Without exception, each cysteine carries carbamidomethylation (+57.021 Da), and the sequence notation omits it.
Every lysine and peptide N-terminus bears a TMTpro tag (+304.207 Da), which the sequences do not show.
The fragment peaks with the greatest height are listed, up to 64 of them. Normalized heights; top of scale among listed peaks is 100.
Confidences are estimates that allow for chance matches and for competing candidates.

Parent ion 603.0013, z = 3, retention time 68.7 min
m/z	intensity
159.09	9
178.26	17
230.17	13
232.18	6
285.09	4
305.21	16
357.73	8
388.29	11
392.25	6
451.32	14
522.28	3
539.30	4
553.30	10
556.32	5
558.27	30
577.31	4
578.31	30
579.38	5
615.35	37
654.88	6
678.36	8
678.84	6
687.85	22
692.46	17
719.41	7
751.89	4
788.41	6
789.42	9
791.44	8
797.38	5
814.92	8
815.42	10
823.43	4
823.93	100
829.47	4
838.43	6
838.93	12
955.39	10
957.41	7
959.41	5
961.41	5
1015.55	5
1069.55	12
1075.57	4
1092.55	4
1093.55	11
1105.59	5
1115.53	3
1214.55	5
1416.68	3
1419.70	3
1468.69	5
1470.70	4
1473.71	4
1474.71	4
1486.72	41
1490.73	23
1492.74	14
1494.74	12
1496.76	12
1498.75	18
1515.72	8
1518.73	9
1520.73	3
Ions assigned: 159.09 is imm. W | 305.21 is cleaved tag | 392.25 is b1 | 451.32 is y1 | 578.31 is b3 | 579.38 is y2 | 615.35 is y7++ | 692.46 is y3 | 829.47 is y4 | 1015.55 is y5 | 1115.53 is b7
ID: SADTLWDIQK + a sodium ion in place of a proton (+21.982 Da) (site open)
Confidence: 90%
Alternatives: none close
Source protein: L-lactate dehydrogenase B chain (Ldhb, P16125); Residues: 320-329; Neutral mass: 1805.982 Da

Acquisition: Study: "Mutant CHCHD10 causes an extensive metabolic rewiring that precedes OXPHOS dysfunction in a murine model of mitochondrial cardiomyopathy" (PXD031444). Sample organism: Mus musculus. The sample: material: heart. The digestion used trypsin. Note that the data were acquired on Orbitrap Fusion Lumos with HCD fragmentation.